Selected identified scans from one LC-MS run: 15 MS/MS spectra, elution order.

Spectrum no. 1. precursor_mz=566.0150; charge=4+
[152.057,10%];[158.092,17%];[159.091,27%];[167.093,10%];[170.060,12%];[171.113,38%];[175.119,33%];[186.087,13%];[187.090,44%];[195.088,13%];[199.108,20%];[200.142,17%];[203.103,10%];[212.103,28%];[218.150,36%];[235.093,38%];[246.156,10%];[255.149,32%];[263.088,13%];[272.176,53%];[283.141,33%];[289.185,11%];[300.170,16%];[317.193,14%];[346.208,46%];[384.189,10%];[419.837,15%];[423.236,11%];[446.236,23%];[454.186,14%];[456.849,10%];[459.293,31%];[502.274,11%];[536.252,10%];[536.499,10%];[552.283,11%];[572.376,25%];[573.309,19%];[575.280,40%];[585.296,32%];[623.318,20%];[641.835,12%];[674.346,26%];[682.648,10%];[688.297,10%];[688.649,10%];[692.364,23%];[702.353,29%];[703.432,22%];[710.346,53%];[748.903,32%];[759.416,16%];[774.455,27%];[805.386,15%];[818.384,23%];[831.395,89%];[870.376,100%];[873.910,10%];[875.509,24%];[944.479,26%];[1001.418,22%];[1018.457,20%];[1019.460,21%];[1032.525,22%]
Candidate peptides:
- TPNAMHAC(+57.02)GHDGHTAMLLGAAK (99%)
Modifications: carbamidomethylation on C8
Fragment annotation: {"y2": 218.150, "y3": 289.185, "y4": 346.208, "y5": 459.293, "y6": 572.376, "y8": 774.455, "y9": 875.509, "y16^2+": 805.386, "y17^2+": 873.910, "b2": 199.108, "b4": 384.189, "a2": 171.113}
Likely interfering peptide: FGRPSASDAEVEEAAR [z=3] - y1 175.119, y2 246.156, y3 317.193, y4 446.236, y5 575.280, y6 674.346, b8 818.384, b10 1018.457

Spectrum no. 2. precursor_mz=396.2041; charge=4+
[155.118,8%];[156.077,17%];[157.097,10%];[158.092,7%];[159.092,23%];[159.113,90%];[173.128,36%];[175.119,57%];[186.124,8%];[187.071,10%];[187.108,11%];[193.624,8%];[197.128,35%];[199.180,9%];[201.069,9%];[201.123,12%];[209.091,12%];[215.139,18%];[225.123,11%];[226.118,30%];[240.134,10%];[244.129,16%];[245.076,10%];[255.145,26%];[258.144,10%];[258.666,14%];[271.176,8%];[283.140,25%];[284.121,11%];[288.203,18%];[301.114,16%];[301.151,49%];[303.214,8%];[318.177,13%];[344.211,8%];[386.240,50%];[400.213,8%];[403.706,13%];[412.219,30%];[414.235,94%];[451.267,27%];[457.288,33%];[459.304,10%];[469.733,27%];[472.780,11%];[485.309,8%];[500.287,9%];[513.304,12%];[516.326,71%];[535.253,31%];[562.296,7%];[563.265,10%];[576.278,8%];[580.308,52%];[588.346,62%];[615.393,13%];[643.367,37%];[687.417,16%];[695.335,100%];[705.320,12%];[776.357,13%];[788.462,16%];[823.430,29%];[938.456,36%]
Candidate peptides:
- KGDIVMDKDEYIR (99%)
Modifications: none
Fragment annotation: {"y1": 175.119, "y2": 288.203, "y3": 451.267, "y4": 580.308, "y5": 695.335, "y6": 823.430, "y6^2+": 412.219, "y7": 938.456, "y7^2+": 469.733, "y8^2+": 535.253, "b2": 186.124, "b3": 301.151, "b4": 414.235, "b5": 513.304, "y1-NH3": 158.092, "y2-NH3": 271.176, "y4-H2O": 562.296, "y6-NH3^2+": 403.706, "y9-NH3^2+": 576.278, "b3-H2O": 283.140, "b3-NH3": 284.121, "a4": 386.240, "a5": 485.309, "internal DE": 245.076}
Likely interfering peptide: SVGGDKFAEAVGGVKR [z=4] - b2 187.108, b3 244.129, y2 303.214, y4 459.304, y5 516.326, y6 615.393

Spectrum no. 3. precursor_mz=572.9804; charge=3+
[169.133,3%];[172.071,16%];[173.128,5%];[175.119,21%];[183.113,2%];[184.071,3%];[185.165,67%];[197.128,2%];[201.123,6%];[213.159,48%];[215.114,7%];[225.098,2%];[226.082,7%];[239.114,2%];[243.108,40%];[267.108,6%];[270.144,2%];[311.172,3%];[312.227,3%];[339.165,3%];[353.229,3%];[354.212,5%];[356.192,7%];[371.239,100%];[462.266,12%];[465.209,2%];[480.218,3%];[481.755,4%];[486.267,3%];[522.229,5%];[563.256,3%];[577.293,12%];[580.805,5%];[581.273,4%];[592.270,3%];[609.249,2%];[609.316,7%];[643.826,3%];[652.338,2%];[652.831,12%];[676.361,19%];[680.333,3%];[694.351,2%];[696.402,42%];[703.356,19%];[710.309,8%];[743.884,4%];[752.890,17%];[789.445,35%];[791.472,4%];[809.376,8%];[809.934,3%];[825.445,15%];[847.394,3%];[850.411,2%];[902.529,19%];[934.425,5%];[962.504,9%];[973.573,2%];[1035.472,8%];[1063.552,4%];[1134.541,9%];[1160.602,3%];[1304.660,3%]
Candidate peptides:
- VLVTSGPTHEPIDPVR (99%)
Modifications: none
Fragment annotation: {"y1": 175.119, "y3": 371.239, "y4": 486.267, "y6": 696.402, "y7": 825.445, "y8": 962.504, "y8^2+": 481.755, "y9": 1063.552, "y10": 1160.602, "y10^2+": 580.805, "y11^2+": 609.316, "y12": 1304.660, "y12^2+": 652.831, "y13^2+": 703.356, "y14^2+": 752.890, "b2": 213.159, "b3": 312.227, "y3-H2O": 353.229, "y3-NH3": 354.212, "y12-H2O^2+": 643.826, "y13-H2O^2+": 694.351, "y14-H2O^2+": 743.884, "a2": 185.165, "internal PV-CO": 169.133, "internal VT-CO": 173.128, "internal VT-H2O": 183.113, "internal PV": 197.128, "internal VT": 201.123, "internal TH": 239.114, "internal HE": 267.108, "internal PTHE": 465.209}
Likely interfering peptide: NGAILVDTVSR [z=2] - b2 172.071, b3 243.108, b4 356.192, y4 462.266, y5 577.293, y6 676.361, y7 789.445, y8 902.529, y9 973.573

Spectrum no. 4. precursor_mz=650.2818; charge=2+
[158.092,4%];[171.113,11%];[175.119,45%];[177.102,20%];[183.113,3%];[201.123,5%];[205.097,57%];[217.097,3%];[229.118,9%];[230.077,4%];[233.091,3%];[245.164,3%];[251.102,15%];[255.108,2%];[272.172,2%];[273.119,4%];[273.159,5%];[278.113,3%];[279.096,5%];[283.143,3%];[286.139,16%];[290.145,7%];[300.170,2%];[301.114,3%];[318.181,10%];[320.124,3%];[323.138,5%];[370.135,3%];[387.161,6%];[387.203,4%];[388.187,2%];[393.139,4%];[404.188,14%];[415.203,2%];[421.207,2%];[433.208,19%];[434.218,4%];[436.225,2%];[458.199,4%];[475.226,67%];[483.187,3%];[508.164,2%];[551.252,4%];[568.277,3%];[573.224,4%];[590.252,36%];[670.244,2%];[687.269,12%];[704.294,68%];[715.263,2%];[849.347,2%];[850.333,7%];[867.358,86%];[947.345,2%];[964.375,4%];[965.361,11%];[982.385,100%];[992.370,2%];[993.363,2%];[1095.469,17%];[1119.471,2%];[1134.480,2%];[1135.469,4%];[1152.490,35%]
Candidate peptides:
- FGLDYNDANDR (99%)
Modifications: none
Fragment annotation: {"y1": 175.119, "y2": 290.145, "y3": 404.188, "y4": 475.226, "y5": 590.252, "y6": 704.294, "y7": 867.358, "y8": 982.385, "y9": 1095.469, "y10": 1152.490, "b2": 205.097, "b3": 318.181, "b4": 433.208, "y1-NH3": 158.092, "y2-NH3": 273.119, "y3-NH3": 387.161, "y4-NH3": 458.199, "y5-NH3": 573.224, "y6-NH3": 687.269, "y7-H2O": 849.347, "y7-NH3": 850.333, "y8-H2O": 964.375, "y8-NH3": 965.361, "y8-NH3^2+": 483.187, "y10-H2O": 1134.480, "y10-NH3": 1135.469, "b3-H2O": 300.170, "a2": 177.102, "internal GL": 171.113, "internal LD-CO": 201.123, "internal LD": 229.118, "internal ND": 230.077, "internal DY-CO": 251.102, "internal YN": 278.113, "internal DY": 279.096, "internal GLD": 286.139, "internal NDA": 301.114, "internal DYN": 393.139, "internal DYND": 508.164}

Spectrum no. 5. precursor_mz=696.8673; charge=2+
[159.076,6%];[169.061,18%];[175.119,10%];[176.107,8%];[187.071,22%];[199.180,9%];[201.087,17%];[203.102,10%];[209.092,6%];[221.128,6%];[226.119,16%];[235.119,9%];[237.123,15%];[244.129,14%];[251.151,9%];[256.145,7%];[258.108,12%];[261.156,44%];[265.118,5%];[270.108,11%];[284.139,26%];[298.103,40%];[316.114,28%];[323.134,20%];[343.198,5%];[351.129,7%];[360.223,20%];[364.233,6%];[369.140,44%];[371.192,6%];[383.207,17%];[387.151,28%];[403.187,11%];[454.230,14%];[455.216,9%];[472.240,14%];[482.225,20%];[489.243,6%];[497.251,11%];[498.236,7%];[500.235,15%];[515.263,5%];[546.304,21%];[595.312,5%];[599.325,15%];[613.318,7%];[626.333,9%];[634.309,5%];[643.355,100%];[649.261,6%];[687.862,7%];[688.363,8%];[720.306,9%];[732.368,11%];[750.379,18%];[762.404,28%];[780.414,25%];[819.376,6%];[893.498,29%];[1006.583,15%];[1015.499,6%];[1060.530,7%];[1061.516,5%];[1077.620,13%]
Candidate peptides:
- EGEAIIHPWVNK (99%)
Modifications: none
Fragment annotation: {"y2": 261.156, "y3": 360.223, "y4": 546.304, "y5": 643.355, "y6": 780.414, "y7": 893.498, "y8": 1006.583, "y9": 1077.620, "b2": 187.071, "b3": 316.114, "b4": 387.151, "b5": 500.235, "b6": 613.318, "b7": 750.379, "y2-NH3": 244.129, "y3-NH3": 343.198, "y5-NH3": 626.333, "b2-H2O": 169.061, "b3-H2O": 298.103, "b4-H2O": 369.140, "b5-H2O": 482.225, "b6-H2O": 595.312, "b7-H2O": 732.368, "b9-H2O": 1015.499, "a2": 159.076, "a5": 472.240, "parent-H2O^2+": 687.862, "internal EA": 201.087, "internal HP": 235.119, "internal IH": 251.151, "internal PW-CO": 256.145, "internal GEA": 258.108, "internal PW": 284.139, "internal IIH": 364.233, "internal GEAI": 371.192, "internal PWV": 383.207, "internal PWVN": 497.251, "parent-H2O^2+ isotope": 688.363}

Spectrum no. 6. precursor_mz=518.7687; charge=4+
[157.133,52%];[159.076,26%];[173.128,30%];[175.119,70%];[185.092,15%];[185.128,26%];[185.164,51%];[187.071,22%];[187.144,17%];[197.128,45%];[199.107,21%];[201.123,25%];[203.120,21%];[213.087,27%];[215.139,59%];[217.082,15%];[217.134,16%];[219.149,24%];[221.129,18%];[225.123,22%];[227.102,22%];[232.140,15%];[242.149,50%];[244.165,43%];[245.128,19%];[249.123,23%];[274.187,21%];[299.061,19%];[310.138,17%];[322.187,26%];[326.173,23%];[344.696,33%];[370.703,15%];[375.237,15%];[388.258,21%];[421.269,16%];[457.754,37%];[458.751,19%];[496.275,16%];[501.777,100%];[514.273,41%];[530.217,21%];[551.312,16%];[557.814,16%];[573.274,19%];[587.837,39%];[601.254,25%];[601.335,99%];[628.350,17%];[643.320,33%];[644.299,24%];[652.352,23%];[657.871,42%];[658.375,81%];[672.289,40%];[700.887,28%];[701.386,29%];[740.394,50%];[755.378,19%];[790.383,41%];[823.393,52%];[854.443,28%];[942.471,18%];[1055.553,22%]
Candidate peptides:
- DREEAAPEFADRLVAINR (90%)
Modifications: none
Fragment annotation: {"y1": 175.119, "y7^2+": 421.269, "y10^2+": 587.837, "y11^2+": 652.352, "y12^2+": 700.887, "b4": 530.217, "b5": 601.254, "b6": 672.289, "a6": 644.299, "parent-H2O^4+": 514.273, "y12^2+ isotope": 701.386}

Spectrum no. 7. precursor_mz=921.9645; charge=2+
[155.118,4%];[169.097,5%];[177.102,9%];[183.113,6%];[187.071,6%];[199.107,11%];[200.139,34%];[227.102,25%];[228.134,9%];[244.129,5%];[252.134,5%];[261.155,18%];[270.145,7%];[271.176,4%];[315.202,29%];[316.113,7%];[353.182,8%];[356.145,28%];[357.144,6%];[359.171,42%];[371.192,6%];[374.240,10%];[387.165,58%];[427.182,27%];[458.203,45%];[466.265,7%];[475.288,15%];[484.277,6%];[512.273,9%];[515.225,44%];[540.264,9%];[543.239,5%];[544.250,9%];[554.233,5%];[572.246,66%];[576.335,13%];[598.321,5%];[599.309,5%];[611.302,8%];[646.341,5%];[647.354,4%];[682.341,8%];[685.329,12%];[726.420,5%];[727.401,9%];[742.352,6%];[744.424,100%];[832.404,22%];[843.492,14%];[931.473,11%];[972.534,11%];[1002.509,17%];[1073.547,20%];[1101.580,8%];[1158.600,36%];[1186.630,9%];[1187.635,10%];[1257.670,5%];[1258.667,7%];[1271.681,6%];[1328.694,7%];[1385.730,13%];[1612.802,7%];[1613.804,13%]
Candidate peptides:
- (-17.03)-QAGFAGGLGEEVPATTLNK (99%)
Modifications: cyclisation to pyroglutamate on the N-terminus
Fragment annotation: {"y2": 261.155, "y3": 374.240, "y4": 475.288, "y5": 576.335, "y7": 744.424, "y8": 843.492, "y9": 972.534, "y10": 1101.580, "y11": 1158.600, "y12": 1271.681, "y13": 1328.694, "y14": 1385.730, "b4": 387.165, "b5": 458.203, "b6": 515.225, "b7": 572.246, "b8": 685.329, "b9": 742.352, "y2-NH3": 244.129, "y7-H2O": 726.420, "y7-NH3": 727.401, "b7-H2O": 554.233, "a4": 359.171, "a7": 544.250, "internal PA": 169.097, "internal GE": 187.071, "internal PAT-H2O": 252.134, "internal PAT": 270.145, "internal GEE": 316.113, "internal PATT": 371.192, "internal PATTL": 484.277, "internal PATTLN": 598.321}
Likely interfering peptide: NIPEEALAAVGETTEPAK [z=2] - b2 228.134, y3 315.202, y6 646.341, y8 832.404, y9 931.473, y10 1002.509, y11 1073.547, y12 1186.630, y13 1257.670, y16 1612.802

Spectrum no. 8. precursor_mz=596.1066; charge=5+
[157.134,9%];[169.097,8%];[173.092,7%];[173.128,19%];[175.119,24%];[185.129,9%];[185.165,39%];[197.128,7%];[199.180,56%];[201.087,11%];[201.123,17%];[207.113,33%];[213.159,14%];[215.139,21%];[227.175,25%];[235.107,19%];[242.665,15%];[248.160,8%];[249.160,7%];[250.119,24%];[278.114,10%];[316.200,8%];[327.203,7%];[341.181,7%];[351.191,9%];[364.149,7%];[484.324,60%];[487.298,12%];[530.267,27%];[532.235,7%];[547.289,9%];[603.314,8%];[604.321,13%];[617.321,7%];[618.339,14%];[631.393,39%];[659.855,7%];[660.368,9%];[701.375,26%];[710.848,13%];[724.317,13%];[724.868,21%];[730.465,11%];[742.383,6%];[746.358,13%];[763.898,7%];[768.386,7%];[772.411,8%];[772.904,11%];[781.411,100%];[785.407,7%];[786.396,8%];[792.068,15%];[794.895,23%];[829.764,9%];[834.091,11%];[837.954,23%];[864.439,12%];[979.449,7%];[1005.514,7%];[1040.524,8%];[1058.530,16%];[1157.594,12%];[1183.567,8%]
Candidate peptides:
- YAEIFEANRPMLSHPDKIYPGQMLR (90%)
Modifications: none
Fragment annotation: {"y1": 175.119, "y5": 604.321, "y6": 701.375, "y6^2+": 351.191, "y7": 864.439, "y21^3+": 834.091, "b2": 235.107, "b3": 364.149, "a2": 207.113}
Likely interfering peptide: LLLC(+57.02)REDGTVFPLVR [z=3] - b2 227.175, y4 484.324, y5 631.393, y6 730.465, b9 1058.530, b10 1157.594

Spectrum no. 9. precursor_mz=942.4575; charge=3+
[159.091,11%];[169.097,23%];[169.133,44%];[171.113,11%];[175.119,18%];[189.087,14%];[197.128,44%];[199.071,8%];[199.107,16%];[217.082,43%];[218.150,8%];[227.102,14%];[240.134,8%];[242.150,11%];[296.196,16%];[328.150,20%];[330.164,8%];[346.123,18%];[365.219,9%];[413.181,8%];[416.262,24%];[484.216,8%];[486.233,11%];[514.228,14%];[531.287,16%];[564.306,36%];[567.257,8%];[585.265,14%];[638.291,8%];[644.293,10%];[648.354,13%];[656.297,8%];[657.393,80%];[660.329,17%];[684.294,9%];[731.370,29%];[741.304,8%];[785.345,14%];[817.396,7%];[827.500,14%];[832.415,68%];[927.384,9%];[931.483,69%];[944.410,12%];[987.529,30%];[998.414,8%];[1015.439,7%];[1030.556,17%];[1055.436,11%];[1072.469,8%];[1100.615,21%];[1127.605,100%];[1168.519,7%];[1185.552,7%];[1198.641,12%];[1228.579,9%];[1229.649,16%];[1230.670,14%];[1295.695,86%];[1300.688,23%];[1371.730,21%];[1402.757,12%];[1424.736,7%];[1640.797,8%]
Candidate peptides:
- SELQDANWAGISEEPAPVVTAEDIQR (99%)
Modifications: none
Fragment annotation: {"y1": 175.119, "y3": 416.262, "y4": 531.287, "y5": 660.329, "y6": 731.370, "y7": 832.415, "y8": 931.483, "y9": 1030.556, "y10": 1127.605, "y10^2+": 564.306, "y11": 1198.641, "y12": 1295.695, "y12^2+": 648.354, "y13": 1424.736, "y15": 1640.797, "b2": 217.082, "b3": 330.164, "b6": 644.293, "b8": 944.410, "b9": 1015.439, "b10": 1072.469, "b11": 1185.552, "b2-H2O": 199.071, "b7-NH3": 741.304, "b8-NH3": 927.384, "b9-NH3": 998.414, "b10-NH3": 1055.436, "b11-NH3": 1168.519, "a2": 189.087, "internal PA": 169.097, "internal PV-CO": 169.133, "internal GI": 171.113, "internal PV": 197.128, "internal EP": 227.102, "internal LQ": 242.150, "internal PVV": 296.196, "internal SEE": 346.123, "internal PAPV": 365.219, "Imm-W": 159.091}
Likely interfering peptide: TPEWAAEIC(+57.02)GIPAGTIAK [z=2] - b2 199.107, y2 218.150, b3 328.150, b4 514.228, b5 585.265, y7 657.393, b7 785.345, y9 827.500, y10 987.529, y11 1100.615, y12 1229.649, y13 1300.688, y14 1371.730

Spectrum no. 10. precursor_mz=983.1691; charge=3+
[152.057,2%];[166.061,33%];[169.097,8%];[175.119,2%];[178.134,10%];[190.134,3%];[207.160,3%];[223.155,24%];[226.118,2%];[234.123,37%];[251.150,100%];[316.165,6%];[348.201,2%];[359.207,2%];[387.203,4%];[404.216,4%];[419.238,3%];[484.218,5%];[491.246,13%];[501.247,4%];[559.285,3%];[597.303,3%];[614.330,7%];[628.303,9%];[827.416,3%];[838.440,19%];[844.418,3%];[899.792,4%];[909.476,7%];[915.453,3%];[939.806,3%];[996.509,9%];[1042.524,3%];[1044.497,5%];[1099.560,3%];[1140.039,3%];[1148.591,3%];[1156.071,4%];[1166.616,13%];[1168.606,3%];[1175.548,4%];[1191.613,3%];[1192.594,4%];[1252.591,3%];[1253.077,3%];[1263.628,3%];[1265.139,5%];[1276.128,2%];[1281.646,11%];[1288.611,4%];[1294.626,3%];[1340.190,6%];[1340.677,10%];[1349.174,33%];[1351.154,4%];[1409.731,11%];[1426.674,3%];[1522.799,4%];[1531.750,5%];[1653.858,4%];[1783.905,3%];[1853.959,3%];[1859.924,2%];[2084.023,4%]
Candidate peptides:
- LHPAFANLTEAEMIKDGLSAPLHSGAEK (99%)
Modifications: none
Fragment annotation: {"y4": 404.216, "y5": 491.246, "y6": 628.303, "y8": 838.440, "y9": 909.476, "y10": 996.509, "y12": 1166.616, "y13": 1281.646, "y14": 1409.731, "y15": 1522.799, "y16": 1653.858, "y18": 1853.959, "y20": 2084.023, "y20^2+": 1042.524, "y22^2+": 1156.071, "y23^2+": 1191.613, "y24^2+": 1265.139, "y26^2+": 1349.174, "y26^3+": 899.792, "b2": 251.150, "b3": 348.201, "b4": 419.238, "b12": 1294.626, "y13-H2O": 1263.628, "y26-H2O^2+": 1340.190, "y26-NH3^2+": 1340.677, "b11-NH3": 1148.591, "a2": 223.155, "internal PA": 169.097, "internal PAF": 316.165, "internal PAFA": 387.203, "internal PAFAN": 501.247, "internal PAFANL": 614.330}

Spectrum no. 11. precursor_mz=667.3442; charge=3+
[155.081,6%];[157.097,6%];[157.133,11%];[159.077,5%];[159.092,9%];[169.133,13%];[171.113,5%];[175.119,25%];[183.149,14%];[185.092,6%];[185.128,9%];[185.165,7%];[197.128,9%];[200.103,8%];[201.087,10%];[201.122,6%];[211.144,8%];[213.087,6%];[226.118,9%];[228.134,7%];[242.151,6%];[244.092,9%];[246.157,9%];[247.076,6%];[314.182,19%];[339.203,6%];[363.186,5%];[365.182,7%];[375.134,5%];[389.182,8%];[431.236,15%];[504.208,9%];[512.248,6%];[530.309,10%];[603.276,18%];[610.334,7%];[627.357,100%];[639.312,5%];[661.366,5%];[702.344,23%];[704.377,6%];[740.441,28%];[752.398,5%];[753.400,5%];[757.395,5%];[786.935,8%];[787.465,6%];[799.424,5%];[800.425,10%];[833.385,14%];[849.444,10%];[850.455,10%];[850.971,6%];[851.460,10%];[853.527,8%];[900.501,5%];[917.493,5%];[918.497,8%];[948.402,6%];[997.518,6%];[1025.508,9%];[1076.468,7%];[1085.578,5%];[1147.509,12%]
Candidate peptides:
- DPYQVVMDQAILPVGQAR (99%)
Modifications: none
Fragment annotation: {"y1": 175.119, "y2": 246.157, "y4": 431.236, "y5": 530.309, "y6": 627.357, "y6^2+": 314.182, "y7": 740.441, "y8": 853.527, "b2": 213.087, "b4": 504.208, "b5": 603.276, "b6": 702.344, "b7": 833.385, "b9": 1076.468, "b10": 1147.509, "y6-NH3": 610.334, "a2": 185.092, "internal VG": 157.097, "internal AI-CO": 157.133, "internal PV-CO": 169.133, "internal LP-CO": 183.149, "internal AI": 185.128, "internal PV": 197.128, "internal QA": 200.103, "internal LP": 211.144, "internal QV": 228.134, "internal DQ": 244.092, "internal MD": 247.076, "internal MDQ": 375.134, "internal PYQ": 389.182}

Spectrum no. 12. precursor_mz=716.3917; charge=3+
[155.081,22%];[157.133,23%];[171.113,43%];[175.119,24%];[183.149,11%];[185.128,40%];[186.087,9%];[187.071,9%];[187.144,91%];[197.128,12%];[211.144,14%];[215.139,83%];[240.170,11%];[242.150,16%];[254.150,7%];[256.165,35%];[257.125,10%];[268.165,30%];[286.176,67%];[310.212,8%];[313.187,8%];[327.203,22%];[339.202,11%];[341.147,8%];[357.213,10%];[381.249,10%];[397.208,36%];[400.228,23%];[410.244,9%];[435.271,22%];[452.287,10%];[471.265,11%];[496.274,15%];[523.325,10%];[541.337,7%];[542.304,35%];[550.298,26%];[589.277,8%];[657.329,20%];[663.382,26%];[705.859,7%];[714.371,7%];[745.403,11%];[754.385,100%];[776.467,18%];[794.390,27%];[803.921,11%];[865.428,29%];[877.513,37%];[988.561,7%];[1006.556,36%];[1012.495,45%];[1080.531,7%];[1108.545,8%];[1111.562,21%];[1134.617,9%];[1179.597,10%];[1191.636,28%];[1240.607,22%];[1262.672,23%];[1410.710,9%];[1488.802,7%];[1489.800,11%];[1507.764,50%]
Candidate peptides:
- TLALAAVPGIEVFAHDAAPQR (99%)
Modifications: none
Fragment annotation: {"y1": 175.119, "y3": 400.228, "y4": 471.265, "y5": 542.304, "y6": 657.329, "y7": 794.390, "y8": 865.428, "y9": 1012.495, "y10": 1111.562, "y11": 1240.607, "y13": 1410.710, "y13^2+": 705.859, "y14": 1507.764, "y14^2+": 754.385, "y15^2+": 803.921, "b2": 215.139, "b3": 286.176, "b6": 541.337, "b2-H2O": 197.128, "b3-H2O": 268.165, "b4-H2O": 381.249, "b5-H2O": 452.287, "b6-H2O": 523.325, "b9-H2O": 776.467, "a2": 187.144, "internal PG": 155.081, "internal LA-CO": 157.133, "internal AV": 171.113, "internal LA": 185.128, "internal DA": 187.071, "internal AAV": 242.150, "internal VPG": 254.150, "internal ALA": 256.165, "internal ALAA": 327.203, "internal AAVP": 339.202, "internal PGIE": 397.208, "internal PGIEV": 496.274}

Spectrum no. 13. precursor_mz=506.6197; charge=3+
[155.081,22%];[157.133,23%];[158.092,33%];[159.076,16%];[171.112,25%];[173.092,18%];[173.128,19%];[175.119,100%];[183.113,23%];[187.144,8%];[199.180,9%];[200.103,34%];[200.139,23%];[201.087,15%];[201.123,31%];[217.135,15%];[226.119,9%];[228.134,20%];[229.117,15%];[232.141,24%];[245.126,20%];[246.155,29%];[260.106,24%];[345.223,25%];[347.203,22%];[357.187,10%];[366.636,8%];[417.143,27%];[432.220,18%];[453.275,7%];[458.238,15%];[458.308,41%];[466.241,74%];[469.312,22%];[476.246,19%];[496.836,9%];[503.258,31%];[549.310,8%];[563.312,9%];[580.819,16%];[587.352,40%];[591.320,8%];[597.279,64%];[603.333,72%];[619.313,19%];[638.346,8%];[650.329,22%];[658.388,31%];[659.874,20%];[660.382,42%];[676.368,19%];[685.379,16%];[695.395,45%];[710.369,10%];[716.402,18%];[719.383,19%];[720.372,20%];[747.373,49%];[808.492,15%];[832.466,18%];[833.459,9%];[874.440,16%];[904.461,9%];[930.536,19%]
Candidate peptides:
- NIKLPLEIMGFSR (99%)
Modifications: none
Fragment annotation: {"y1": 175.119, "y4": 466.241, "y5": 597.279, "y6": 710.369, "b2": 228.134, "b4": 469.312, "b7": 808.492, "y1-NH3": 158.092, "y2-NH3": 245.126, "a2": 200.139}

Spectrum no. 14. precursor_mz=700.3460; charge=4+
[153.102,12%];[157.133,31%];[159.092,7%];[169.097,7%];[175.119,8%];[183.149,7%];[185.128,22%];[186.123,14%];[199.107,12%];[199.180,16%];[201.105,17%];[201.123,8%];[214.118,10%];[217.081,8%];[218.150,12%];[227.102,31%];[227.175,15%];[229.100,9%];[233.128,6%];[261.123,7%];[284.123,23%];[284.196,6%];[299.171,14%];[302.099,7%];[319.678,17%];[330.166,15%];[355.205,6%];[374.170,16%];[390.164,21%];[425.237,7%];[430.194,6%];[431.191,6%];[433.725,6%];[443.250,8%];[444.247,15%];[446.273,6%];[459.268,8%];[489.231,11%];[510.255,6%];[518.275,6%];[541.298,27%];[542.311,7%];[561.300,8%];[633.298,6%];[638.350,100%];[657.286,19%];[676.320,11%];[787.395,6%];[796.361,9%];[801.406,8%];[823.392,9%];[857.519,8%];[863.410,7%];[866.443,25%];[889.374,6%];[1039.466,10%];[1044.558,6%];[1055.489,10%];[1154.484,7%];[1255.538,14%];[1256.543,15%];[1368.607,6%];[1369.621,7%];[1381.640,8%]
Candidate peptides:
- ILLSEPYEVPEFPADMTPMPPPEAK (90%)
Modifications: none
Fragment annotation: {"y2": 218.150, "y4": 444.247, "y5": 541.298, "y6": 638.350, "y6^2+": 319.678, "y8": 866.443, "y8^2+": 433.725, "y13": 1381.640, "b2": 227.175, "b9": 1044.558, "y2-NH3": 201.123, "y3-NH3": 330.166, "a2": 199.180, "internal PAD": 284.123, "internal PEF": 374.170, "internal EPY": 390.164, "internal FPAD": 431.191, "internal LLSE": 443.250, "internal PYEV": 489.231, "internal PEFPAD": 657.286}

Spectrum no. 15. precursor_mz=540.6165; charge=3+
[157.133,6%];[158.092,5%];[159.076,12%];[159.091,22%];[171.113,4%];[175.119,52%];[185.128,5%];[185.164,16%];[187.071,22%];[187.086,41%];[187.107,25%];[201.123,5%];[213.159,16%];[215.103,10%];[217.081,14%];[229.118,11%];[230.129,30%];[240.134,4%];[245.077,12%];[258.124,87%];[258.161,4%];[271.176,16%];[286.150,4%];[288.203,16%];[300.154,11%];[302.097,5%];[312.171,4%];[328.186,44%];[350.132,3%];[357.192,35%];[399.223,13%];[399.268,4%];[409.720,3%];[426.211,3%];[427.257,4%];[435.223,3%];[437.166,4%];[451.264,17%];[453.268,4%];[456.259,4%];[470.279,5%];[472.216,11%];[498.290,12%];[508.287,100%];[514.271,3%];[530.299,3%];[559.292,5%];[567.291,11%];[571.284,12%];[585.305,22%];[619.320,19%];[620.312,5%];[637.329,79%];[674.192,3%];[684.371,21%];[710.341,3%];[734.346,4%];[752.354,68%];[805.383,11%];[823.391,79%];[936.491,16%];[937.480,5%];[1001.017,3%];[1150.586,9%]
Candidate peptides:
- AWVLDVLADEGYIR (99%)
Modifications: none
Fragment annotation: {"y1": 175.119, "y2": 288.203, "y3": 451.264, "y4": 508.287, "y5": 637.329, "y6": 752.354, "y7": 823.391, "y8": 936.491, "y10": 1150.586, "b2": 258.124, "b3": 357.192, "b4": 470.279, "b5": 585.305, "b6": 684.371, "y1-NH3": 158.092, "y2-NH3": 271.176, "y5-H2O": 619.320, "y5-NH3": 620.312, "y6-H2O": 734.346, "y7-H2O": 805.383, "b5-H2O": 567.291, "a2": 230.129, "internal LA-CO": 157.133, "internal AD-CO": 159.076, "internal LA": 185.128, "internal VL-CO": 185.164, "internal AD": 187.071, "internal DV-CO": 187.107, "internal LD-CO": 201.123, "internal VL": 213.159, "internal DV": 215.103, "internal DE-CO": 217.081, "internal LD": 229.118, "internal DE": 245.077, "internal LAD": 300.154, "internal DEG": 302.097, "internal VLD": 328.186, "internal EGY": 350.132, "internal DVLA": 399.223, "internal VLDV": 427.257, "Imm-W": 159.091}

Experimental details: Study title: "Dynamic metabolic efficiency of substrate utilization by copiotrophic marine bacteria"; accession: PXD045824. The study covers Alteromonas macleodii and Ruegeria pomeroyi DSS-3. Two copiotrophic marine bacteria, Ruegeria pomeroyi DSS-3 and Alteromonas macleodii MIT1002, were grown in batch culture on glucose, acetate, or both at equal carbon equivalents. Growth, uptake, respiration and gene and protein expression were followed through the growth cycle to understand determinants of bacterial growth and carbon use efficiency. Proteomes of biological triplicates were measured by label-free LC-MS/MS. Sample details: strain: DSS-3; material: cells; medium: glucose + acetate. Peptides were generated by digestion with trypsin. The peptides were measured on Orbitrap Fusion.